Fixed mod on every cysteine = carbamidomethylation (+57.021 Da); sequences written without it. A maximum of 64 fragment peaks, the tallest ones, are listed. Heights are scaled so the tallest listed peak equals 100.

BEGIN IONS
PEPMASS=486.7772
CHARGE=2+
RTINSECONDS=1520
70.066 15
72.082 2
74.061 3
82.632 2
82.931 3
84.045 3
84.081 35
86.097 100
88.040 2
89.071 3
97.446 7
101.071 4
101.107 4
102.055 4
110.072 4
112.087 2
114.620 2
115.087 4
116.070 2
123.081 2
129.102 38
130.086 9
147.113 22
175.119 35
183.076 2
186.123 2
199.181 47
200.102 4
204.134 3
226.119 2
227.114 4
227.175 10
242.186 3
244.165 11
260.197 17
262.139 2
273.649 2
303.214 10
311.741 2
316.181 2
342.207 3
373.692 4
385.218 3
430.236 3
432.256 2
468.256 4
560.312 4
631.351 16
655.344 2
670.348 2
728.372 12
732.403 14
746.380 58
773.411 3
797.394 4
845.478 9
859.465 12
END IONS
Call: IIDAQEKR
Confidence: near certain
Competing matches: nothing close
Mass error: -0.2 ppm
Share of listed intensity explained: 65%
Bond coverage: 7 of 7
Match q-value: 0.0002
Observed mass: 971.540 Da
Fragment annotation:
84.05,imm(E-18)
84.08,imm(K-17)
86.10,imm(L/I)
88.04,imm(D)
101.07,imm(Q)
101.11,imm(K)
102.06,imm(E)
112.09,imm(R-17)
175.12,y1
199.18,a2
200.10,int AQ
227.18,b2
303.21,y2
316.18,y5^2+
342.21,b3
373.69,y6^2+
430.24,y7^2+
432.26,y3
560.31,y4
631.35,y5
670.35,b6
728.37,y6-18
746.38,y6
859.47,y7

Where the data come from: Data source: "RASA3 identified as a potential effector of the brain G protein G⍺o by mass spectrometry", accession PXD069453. Organism: Mus musculus. Conditions of this sample: material: whole brain lysate immunoprecipitate; treatment: anti-Gαo IP, GTPγS; dose: 100 µM nucleotide; extract: gel plug in-gel tryptic digest. The digestion used trypsin. Data were collected with HCD fragmentation on Q Exactive Plus.